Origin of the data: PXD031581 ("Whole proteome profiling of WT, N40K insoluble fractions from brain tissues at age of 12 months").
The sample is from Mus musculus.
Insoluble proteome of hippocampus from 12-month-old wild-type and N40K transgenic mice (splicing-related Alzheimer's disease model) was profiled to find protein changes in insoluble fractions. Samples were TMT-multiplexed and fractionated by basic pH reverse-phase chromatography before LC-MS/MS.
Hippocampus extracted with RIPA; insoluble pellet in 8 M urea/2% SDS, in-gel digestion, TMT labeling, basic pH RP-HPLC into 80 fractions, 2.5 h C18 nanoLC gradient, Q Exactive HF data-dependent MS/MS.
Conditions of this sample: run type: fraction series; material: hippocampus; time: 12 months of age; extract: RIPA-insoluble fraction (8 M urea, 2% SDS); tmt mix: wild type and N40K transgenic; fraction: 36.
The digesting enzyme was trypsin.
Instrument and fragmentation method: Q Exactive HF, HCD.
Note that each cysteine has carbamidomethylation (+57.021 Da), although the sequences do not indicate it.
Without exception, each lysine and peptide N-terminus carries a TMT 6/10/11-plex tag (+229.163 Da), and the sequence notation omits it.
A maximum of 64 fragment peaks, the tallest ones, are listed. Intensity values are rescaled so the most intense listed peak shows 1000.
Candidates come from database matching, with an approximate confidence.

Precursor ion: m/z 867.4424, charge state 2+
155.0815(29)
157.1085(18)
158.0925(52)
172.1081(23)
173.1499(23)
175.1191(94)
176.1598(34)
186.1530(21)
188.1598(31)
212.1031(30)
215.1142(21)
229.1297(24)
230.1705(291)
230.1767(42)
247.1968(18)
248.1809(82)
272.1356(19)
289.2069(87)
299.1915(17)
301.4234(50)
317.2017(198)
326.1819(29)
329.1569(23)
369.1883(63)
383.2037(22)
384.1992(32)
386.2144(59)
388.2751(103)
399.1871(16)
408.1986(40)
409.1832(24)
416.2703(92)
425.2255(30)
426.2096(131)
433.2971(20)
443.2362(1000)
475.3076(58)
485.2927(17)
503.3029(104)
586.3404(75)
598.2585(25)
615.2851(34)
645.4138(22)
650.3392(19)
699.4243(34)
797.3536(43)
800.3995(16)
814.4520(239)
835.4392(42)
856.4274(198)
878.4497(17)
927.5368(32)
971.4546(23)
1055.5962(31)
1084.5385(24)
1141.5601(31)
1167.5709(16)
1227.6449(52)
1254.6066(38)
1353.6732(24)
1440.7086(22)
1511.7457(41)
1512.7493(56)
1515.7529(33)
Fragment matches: 155.0815 -> int. GP | 157.1085 -> y1-18 | 158.0925 -> y1-17 | 175.1191 -> y1 | 212.1031 -> int. GPG | 215.1142 -> y2-17 | 230.1705 -> intact tag | 272.1356 -> y3-17 | 289.2069 -> a1 | 317.2017 -> b1 | 369.1883 -> y4-17 | 386.2144 -> y4 | 388.2751 -> a2 | 416.2703 -> b2 | 426.2096 -> y5-17 | 443.2362 -> y5 | 475.3076 -> a3 | 485.2927 -> b3-18 | 503.3029 -> b3 | 586.3404 -> b4-64 | 598.2585 -> y7-17 | 615.2851 -> y7 | 650.3392 -> b4 | 699.4243 -> b5-64 | 814.4520 -> b6-64 | 835.4392 -> precursor-64^2 | 856.4274 -> y9 | 878.4497 -> b6 | 927.5368 -> b7-64 | 971.4546 -> y10 | 1055.5962 -> b8-64 | 1084.5385 -> y11 | 1167.5709 -> y12-64 | 1227.6449 -> b10-64 | 1254.6066 -> y13-64 | 1353.6732 -> y14-64
Possible peptides:
#1 SVSM(ox)LDLQGDGPGGR - 99%
Mods: oxidation on M4
Chemical formula: C68[13C]4H121N20[15N]O26S
Backbone bonds with an ion: 10 of 14
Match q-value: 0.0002
Protein's organism: Mus musculus
Neutral mass: 1732.870 Da
Order taken from the database: L7-Q8, G9-D10, P12-G14